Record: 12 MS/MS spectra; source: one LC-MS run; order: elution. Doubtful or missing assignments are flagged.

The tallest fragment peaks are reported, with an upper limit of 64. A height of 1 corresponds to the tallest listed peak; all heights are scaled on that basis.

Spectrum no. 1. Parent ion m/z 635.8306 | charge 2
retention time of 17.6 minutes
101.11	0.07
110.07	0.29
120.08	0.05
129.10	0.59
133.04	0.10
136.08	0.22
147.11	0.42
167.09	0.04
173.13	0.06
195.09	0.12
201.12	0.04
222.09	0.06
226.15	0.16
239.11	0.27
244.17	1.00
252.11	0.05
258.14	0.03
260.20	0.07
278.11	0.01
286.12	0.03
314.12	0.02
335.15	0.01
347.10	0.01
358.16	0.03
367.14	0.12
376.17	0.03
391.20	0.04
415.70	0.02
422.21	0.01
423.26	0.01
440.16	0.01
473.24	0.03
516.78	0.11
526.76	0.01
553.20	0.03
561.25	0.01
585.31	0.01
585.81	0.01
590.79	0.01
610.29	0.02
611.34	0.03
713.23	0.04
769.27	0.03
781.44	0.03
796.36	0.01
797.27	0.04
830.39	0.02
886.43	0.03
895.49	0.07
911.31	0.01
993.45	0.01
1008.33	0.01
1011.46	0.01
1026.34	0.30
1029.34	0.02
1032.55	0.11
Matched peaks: y1 +K = 147.11 | y2 +L = 260.20 | y3 +Y = 423.26 | y5 +TS = 611.34 | y7 +AV = 781.44 | y8 +N = 895.49 | y9 +H = 1032.55 | y9(2+) = 516.78 | y10(2+) +H = 585.31 | b2 +TH = 239.11 | b3 +H = 376.17 | b5 +NA = 561.25 | b9 = 1011.46 | y1-18 = 129.10 | b3-18 = 358.16 | b8-18 = 830.39 | b8-18(2+) = 415.70 | b9-18 = 993.45 | internal-HNAV = 422.21 | immonium K = 101.11 | immonium H = 110.07 | immonium Y = 136.08 | y10(2+) 13C = 585.81
What it could be:
  THHNAVTSYLK (prob. 0.99)
Elemental formula: C56H87N17O17
Calculated monoisotopic mass: 1269.6466 Da

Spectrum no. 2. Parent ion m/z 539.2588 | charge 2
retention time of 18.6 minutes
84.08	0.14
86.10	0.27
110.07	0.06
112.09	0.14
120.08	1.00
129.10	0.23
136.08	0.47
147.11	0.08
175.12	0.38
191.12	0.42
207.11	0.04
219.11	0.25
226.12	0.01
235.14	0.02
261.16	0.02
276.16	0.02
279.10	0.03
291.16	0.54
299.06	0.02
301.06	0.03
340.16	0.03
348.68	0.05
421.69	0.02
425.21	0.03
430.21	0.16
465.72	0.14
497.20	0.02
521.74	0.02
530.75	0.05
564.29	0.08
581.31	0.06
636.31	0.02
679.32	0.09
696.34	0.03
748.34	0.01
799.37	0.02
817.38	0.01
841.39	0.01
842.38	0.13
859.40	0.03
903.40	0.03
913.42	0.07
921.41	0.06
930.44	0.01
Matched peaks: y1 +R = 175.12 | y4 +SYR = 581.31 | y4(2+) = 291.16 | y5 +D = 696.34 | y5(2+) = 348.68 | y6 +Y = 859.40 | y6(2+) = 430.21 | y7 +A = 930.44 | y7(2+) = 465.72 | b2 +FA = 219.11 | b4 +YD = 497.20 | b7 +SYR = 903.40 | y4-17 = 564.29 | y5-17 = 679.32 | y5-17(2+) = 340.16 | y6-18 = 841.39 | y6-17 = 842.38 | y6-17(2+) = 421.69 | y7-17 = 913.42 | a2 = 191.12 | parent-17(2+) = 530.75 | internal-YD = 279.10 | immonium R-17 = 112.09 | immonium F = 120.08 | immonium Y = 136.08
What it could be:
  FAYDSYRR (prob. 0.80)

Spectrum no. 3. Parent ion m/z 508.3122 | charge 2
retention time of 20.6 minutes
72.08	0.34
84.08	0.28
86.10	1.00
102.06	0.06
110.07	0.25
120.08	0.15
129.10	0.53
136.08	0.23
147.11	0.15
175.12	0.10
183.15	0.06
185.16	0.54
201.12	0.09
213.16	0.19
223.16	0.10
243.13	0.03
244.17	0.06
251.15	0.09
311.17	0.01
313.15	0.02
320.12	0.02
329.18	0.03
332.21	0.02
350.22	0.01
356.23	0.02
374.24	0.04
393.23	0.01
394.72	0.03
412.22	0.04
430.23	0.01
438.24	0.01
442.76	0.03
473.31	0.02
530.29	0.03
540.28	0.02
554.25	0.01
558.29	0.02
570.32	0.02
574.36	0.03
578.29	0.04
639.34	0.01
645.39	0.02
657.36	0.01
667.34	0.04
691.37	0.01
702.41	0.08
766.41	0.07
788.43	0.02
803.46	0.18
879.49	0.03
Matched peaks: y1 +K = 147.11 | y3 +QV = 374.24 | y4 +V = 473.31 | y5 +T = 574.36 | y6 +A = 645.39 | y7 +G = 702.41 | y8 +T = 803.46 | b2 +LV = 213.16 | y1-18 = 129.10 | y3-18 = 356.23 | y8-18(2+) = 393.23 | y9-18(2+) = 442.76 | a2 = 185.16 | internal-VT = 201.12 | internal-TVQ-18 = 311.17 | internal-TVQ = 329.18 | immonium V = 72.08 | immonium K-17 = 84.08 | immonium L/I = 86.10
What it could be:
  LVTGATVQVK (prob. 0.99)
Elemental formula: C45H82N12O14
Calculated monoisotopic mass: 1014.6073 Da

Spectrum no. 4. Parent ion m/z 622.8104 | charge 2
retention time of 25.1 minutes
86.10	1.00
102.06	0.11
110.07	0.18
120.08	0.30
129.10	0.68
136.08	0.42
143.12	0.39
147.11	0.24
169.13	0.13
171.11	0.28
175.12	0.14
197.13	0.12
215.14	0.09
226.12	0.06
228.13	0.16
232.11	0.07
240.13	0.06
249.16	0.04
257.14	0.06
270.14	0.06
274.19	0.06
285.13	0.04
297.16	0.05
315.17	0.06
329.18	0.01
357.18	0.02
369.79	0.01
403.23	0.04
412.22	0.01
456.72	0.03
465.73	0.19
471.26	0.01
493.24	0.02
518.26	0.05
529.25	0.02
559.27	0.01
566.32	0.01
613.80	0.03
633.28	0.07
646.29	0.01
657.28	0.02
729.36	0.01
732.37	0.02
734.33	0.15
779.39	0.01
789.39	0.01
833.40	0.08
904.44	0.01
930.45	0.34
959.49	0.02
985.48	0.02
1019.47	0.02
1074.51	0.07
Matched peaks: none
What it could be: no confident match

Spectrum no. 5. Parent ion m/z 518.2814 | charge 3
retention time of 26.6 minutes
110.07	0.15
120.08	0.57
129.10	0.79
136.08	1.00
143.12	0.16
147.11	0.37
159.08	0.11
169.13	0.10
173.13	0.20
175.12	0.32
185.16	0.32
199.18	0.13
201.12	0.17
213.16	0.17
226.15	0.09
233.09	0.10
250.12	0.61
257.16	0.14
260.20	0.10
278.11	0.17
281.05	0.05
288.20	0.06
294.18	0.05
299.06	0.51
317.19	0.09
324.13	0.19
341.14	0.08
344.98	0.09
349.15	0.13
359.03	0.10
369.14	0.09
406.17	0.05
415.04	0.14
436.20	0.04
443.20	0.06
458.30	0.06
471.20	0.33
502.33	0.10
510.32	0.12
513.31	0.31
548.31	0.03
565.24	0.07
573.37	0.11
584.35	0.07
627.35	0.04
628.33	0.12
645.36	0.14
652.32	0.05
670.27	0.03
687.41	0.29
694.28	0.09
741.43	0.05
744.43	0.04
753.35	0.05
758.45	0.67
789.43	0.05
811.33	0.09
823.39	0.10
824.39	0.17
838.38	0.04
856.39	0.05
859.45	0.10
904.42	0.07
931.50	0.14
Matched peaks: none
What it could be: no peptide assigned

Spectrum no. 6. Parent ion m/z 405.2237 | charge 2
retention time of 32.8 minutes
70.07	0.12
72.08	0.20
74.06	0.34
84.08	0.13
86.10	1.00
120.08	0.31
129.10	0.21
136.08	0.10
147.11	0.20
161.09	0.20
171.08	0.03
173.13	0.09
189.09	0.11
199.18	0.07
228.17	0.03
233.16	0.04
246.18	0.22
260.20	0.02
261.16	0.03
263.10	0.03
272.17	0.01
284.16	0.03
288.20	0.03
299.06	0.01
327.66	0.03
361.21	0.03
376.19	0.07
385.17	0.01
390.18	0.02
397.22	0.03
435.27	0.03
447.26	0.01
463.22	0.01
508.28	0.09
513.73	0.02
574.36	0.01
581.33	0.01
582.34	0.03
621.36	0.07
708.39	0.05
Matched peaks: y1 +K = 147.11 | y2 +V = 246.18 | y3 +D = 361.21 | y4 +F = 508.28 | y5 +L = 621.36 | y6 +S = 708.39 | b2 +TS = 189.09 | y1-18 = 129.10 | y2-18 = 228.17 | b2-18 = 171.08 | b3-18 = 284.16 | a1 = 74.06 | a2 = 161.09 | internal-LF-28 = 233.16 | internal-LF = 261.16 | internal-FD = 263.10 | internal-LFD = 376.19 | internal-SLFD = 463.22 | immonium V = 72.08 | immonium K-17 = 84.08 | immonium L/I = 86.10 | immonium F = 120.08
What it could be:
  TSLFDVK (prob. 0.95)
Elemental formula: C37H60N8O12
Calculated monoisotopic mass: 808.4331 Da

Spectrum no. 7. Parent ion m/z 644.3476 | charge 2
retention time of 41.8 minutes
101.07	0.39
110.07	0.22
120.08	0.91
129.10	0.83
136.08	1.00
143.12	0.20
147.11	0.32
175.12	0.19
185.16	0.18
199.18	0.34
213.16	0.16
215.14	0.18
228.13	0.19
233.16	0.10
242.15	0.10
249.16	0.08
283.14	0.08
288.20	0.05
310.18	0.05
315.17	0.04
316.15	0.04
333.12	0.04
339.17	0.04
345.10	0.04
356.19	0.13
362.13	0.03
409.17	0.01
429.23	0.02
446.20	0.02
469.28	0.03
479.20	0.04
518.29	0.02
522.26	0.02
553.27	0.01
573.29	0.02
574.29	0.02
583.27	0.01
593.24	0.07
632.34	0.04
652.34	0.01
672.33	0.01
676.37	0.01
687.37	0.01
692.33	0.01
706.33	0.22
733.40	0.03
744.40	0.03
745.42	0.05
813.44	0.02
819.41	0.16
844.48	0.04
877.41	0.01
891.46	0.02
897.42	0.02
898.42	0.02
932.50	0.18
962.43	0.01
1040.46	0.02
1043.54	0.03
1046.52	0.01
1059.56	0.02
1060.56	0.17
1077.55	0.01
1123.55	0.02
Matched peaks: y1 +R = 175.12 | y4 +SC[Carbamidomethyl]G = 479.20 | y5 +N = 593.24 | y6 +L = 706.33 | y7 +I = 819.41 | y8 +L = 932.50 | y9 +Q = 1060.56 | b2 +NL = 228.13 | b3 +Q = 356.19 | b4 +L = 469.28 | y9-17 = 1043.54 | b3-17 = 339.17 | immonium Q = 101.07
What it could be:
  NLQLILNSC[Carbamidomethyl]GR (prob. 0.99)
Elemental formula: C53H94N18O17S
Calculated monoisotopic mass: 1286.6765 Da

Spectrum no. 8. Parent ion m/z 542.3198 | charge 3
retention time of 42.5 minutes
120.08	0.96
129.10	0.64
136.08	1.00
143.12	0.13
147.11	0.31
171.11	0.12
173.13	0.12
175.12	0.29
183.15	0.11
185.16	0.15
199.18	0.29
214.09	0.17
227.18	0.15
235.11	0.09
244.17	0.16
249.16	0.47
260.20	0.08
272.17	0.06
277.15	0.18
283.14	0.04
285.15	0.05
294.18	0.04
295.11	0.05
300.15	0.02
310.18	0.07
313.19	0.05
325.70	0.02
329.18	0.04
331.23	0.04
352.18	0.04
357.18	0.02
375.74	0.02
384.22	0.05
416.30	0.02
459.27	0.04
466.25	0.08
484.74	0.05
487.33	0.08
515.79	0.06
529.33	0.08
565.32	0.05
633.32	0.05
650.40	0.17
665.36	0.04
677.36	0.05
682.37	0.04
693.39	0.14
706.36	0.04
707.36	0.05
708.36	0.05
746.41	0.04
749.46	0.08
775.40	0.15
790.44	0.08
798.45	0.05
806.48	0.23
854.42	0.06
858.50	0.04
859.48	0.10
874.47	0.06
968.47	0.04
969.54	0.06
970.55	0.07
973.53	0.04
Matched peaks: none
What it could be: unidentified

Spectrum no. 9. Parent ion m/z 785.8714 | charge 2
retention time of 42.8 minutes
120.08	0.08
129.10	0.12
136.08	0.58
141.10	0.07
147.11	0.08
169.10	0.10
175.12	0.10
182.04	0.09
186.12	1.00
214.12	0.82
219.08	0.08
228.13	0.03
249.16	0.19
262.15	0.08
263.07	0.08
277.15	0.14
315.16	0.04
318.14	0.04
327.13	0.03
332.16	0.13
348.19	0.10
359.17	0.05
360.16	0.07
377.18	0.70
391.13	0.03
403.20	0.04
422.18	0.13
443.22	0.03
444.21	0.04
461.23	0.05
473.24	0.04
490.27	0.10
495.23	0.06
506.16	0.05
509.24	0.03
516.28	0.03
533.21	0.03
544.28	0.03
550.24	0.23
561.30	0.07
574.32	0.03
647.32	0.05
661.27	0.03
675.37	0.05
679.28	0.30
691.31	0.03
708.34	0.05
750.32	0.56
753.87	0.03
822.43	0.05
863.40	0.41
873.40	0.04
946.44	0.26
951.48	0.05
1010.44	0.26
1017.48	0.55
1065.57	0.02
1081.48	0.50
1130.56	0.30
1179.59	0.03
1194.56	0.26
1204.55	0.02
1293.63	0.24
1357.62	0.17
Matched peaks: none
What it could be: unidentified

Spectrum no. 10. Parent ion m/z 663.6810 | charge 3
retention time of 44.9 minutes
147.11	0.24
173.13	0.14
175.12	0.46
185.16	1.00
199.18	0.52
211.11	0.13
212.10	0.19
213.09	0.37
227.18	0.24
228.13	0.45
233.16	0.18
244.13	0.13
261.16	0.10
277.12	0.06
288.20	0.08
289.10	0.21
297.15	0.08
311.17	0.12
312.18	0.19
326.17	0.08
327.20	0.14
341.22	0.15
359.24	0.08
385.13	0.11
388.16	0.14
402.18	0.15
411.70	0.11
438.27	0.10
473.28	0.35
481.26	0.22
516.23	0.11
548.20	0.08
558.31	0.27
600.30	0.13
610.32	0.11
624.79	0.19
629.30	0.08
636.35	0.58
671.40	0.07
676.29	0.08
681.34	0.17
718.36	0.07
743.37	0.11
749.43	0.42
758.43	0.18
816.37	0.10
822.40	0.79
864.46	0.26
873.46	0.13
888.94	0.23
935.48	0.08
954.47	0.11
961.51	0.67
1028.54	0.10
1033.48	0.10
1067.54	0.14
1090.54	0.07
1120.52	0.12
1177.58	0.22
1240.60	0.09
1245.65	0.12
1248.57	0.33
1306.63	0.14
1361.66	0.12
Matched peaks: y1 +R = 175.12 | y2 +I = 288.20 | y3 +A = 359.24 | y4 +N = 473.28 | y5 +Y = 636.35 | y6 +I = 749.43 | y7 +D = 864.46 | y8 +P = 961.51 | y8(2+) = 481.26 | y9 +E = 1090.54 | y10 +S = 1177.58 | y11 +E = 1306.63 | y15(2+) = 888.94 | b3 +VIN = 327.20 | b11 = 1240.60 | a2 = 185.16 | internal-PDI = 326.17 | internal-INL = 341.22
What it could be:
  VINLDKESEPDIYNAIR (prob. 0.99)
Elemental formula: C87H141N23O30
Calculated monoisotopic mass: 1988.0215 Da

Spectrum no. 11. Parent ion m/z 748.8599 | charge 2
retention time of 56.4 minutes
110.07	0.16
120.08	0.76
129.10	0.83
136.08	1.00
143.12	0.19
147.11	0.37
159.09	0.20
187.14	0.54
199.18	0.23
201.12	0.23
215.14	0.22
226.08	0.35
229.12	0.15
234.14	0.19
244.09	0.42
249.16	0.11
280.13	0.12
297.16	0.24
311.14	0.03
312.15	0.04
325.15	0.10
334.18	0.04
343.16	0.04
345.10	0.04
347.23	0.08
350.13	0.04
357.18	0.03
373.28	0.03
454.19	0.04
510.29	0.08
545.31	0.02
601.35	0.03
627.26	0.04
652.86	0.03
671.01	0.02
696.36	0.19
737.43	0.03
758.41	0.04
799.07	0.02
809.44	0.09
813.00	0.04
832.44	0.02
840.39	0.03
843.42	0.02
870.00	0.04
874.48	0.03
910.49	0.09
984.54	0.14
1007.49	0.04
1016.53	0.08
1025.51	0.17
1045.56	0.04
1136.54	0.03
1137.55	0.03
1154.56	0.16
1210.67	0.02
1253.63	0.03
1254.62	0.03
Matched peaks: y1 +K = 147.11 | y2 +S = 234.14 | y3 +L = 347.23 | y4 +Y = 510.29 | y6 +GE = 696.36 | y7 +L = 809.44 | y8 +T = 910.49 | y9 +D = 1025.51 | y10 +E = 1154.56 | y11 +V = 1253.63 | b2 +EN = 244.09 | b3 +V = 343.16 | y1-18 = 129.10 | y9-18 = 1007.49 | y10-18 = 1136.54 | b2-18 = 226.08 | b3-18 = 325.15 | b4-18 = 454.19 | internal-TL-28 = 187.14 | internal-LS = 201.12 | internal-TL = 215.14 | internal-VE = 229.12 | internal-GEY = 350.13 | immonium Y = 136.08 | y11 13C = 1254.62
What it could be:
  ENVEDTLGEYLSK (prob. 0.99)
Elemental formula: C64H101N15O26
Calculated monoisotopic mass: 1495.7042 Da

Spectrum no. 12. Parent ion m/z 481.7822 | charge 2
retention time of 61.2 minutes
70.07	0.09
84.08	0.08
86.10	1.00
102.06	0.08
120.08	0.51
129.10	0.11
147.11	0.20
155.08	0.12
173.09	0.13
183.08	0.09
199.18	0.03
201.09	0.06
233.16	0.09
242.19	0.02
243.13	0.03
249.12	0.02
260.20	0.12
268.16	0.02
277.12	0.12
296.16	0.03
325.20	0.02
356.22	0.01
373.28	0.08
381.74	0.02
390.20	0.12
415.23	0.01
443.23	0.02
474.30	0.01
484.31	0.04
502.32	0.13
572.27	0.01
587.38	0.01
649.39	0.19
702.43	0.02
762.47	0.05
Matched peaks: y1 +K = 147.11 | y2 +L = 260.20 | y3 +I = 373.28 | y4 +E = 502.32 | y5 +F = 649.39 | y5(2+) = 325.20 | y6 +L = 762.47 | y6(2+) = 381.74 | b2 +AE = 201.09 | y1-18 = 129.10 | y2-18 = 242.19 | y4-18 = 484.31 | b2-18 = 183.08 | b3-18 = 296.16 | b4-18 = 443.23 | b5-18 = 572.27 | a2 = 173.09 | internal-EL = 243.13 | internal-FE-28 = 249.12 | internal-FE = 277.12 | internal-EIL = 356.22 | internal-ELF = 390.20 | immonium K-17 = 84.08 | immonium L/I = 86.10 | immonium E = 102.06 | immonium F = 120.08
What it could be:
  AELFEILK (prob. 0.90)
  EALFEILK (prob. 0.05)
Two adjacent residues could be the other way round.
Elemental formula: C46H75N9O13
Calculated monoisotopic mass: 961.5484 Da
Species: Bos taurus

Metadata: The sample was digested using trypsin. Measured on Q Exactive HF.